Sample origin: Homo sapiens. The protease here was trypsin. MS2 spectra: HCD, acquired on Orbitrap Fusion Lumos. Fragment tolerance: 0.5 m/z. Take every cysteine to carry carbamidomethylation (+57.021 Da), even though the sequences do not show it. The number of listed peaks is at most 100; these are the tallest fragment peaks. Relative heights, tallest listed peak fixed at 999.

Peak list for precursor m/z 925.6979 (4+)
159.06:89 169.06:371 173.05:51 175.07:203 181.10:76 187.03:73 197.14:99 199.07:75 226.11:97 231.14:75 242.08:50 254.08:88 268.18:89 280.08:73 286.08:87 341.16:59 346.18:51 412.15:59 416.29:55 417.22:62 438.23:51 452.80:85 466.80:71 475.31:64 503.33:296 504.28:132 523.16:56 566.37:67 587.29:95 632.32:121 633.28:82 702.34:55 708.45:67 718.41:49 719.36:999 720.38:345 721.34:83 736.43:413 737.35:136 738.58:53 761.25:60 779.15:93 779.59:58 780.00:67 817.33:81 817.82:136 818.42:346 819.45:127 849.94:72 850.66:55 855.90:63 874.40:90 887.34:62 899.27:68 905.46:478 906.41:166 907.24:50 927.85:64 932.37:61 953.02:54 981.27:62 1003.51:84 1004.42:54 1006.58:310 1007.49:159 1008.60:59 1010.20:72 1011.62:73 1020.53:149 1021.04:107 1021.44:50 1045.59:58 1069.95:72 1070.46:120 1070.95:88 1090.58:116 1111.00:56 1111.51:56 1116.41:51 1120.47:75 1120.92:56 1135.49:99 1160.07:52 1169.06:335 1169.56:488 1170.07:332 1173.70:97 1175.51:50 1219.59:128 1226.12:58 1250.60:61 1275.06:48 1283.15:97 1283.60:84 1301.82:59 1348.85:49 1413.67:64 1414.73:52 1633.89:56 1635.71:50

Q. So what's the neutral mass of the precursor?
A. Evaluating 4 × (m/z − 1.00728) gives 3698.762 Da.

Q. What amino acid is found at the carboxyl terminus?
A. Arginine (R).

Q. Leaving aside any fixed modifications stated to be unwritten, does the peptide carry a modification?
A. No modification to report.

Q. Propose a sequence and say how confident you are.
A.
1) KTQQLHPVLQKPSVFGNDSDDDDETSVSESLQR (99%)

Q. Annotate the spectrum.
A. 175.07 y1; 286.08 y2-NH3; 341.16 b3-NH3; 416.29 y3; 417.22 b7^2; 466.80 b8^2; 503.33 y4; 504.28 y4 isotope; 587.29 b10^2; 632.32 y5; 708.45 a6; 718.41 b6-H2O; 719.36 y6; 720.38 y6 isotope; 736.43 b6; 737.35 b6 isotope; 779.15 b21^3; 818.42 y7; 819.45 y7 isotope; 899.27 y16^2; 905.46 y8; 906.41 y8 isotope; 1006.58 y9; 1007.49 y9 isotope; 1045.59 b9; 1135.49 y10; 1173.70 b10; 1250.60 y11; 1283.15 b23^2; 1301.82 b11

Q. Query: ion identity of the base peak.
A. The signal at m/z 719.36 is annotated y6: the last 6 residues (SESLQR), charge 1+.